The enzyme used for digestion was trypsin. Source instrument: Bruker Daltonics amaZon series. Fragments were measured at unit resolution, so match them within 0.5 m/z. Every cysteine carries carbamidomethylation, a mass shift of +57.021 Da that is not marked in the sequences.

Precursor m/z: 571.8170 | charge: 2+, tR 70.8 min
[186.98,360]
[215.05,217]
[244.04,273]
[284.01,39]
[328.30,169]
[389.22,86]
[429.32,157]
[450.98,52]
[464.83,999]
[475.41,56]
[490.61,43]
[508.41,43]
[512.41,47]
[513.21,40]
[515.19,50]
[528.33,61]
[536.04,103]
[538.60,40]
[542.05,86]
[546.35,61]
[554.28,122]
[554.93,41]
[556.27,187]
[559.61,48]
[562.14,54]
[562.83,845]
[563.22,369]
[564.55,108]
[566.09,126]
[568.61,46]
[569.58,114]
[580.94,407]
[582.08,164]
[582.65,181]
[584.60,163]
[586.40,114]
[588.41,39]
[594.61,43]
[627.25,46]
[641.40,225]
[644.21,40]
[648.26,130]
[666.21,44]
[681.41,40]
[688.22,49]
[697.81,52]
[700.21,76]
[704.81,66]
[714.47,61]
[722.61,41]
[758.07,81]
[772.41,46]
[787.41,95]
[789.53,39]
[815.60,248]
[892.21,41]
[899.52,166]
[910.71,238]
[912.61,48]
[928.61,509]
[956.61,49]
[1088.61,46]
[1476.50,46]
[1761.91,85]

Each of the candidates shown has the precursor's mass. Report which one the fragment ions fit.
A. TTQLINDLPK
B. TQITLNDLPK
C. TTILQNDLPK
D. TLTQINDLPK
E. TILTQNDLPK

Choose E, TILTQNDLPK. Matched b and y ion counts: 3 for A, 3 for B, 5 for C, 6 for D and 10 for E.

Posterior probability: 0.99
Peak identities: 244.04 y2 +PK, 586.40 y5 +NDL, 714.47 y6 +Q, 815.60 y7 +T, 928.61 y8 +L, 464.83 y8^2+, 215.05 b2 +TI, 328.30 b3 +L, 429.32 b4 +T, 899.52 b8, 512.41 y9-H2O^2+, 562.83 prec-H2O^2+